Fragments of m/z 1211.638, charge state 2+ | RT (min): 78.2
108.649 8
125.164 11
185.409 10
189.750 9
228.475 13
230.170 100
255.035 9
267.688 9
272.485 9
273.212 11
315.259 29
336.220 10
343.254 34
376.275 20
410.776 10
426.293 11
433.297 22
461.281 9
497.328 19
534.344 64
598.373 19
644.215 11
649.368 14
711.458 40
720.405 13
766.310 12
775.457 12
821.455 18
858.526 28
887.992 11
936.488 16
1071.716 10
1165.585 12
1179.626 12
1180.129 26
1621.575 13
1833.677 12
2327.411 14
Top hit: [+229.1629]-LM[+15.9949]ATLFATYASADTADTGK[+229.1629]
Certainty: high
Elemental formula: C101[13C]8H174N22[15N]2O35S
Calculated monoisotopic mass: 2421.2503 Da
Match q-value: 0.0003
Protein: Myosin heavy chain (myh6, Q9MYS5)
Location: 31-49
Protein's organism: Oryctolagus cuniculus
Measured neutral mass: 2421.261 Da
Annotated peaks: 230.170 whole tag | 315.259 a1 | 343.254 b1 | 376.275 y1 | 426.293 b2-CH4SO | 433.297 y2 | 497.328 b3-CH4SO | 534.344 y3 | 598.373 b4-CH4SO | 649.368 y4 | 711.458 b5-CH4SO | 720.405 y5 | 775.457 b5 | 821.455 y6 | 858.526 b6-CH4SO | 936.488 y7 | 1165.585 y10 | 1179.626 prec-CH4SO 2+ | 1180.129 prec-CH4SO 2+ 13C

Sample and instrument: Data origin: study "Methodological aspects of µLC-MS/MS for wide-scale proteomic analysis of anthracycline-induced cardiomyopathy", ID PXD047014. The analysed material came from Oryctolagus cuniculus. Sample conditions: strain: New Zealand White; material: left ventricular myocardium; tmt channels: daunorubicin-treated and saline control, 3 animals each. The digestion used trypsin. Instrument and fragmentation method: Q Exactive, HCD.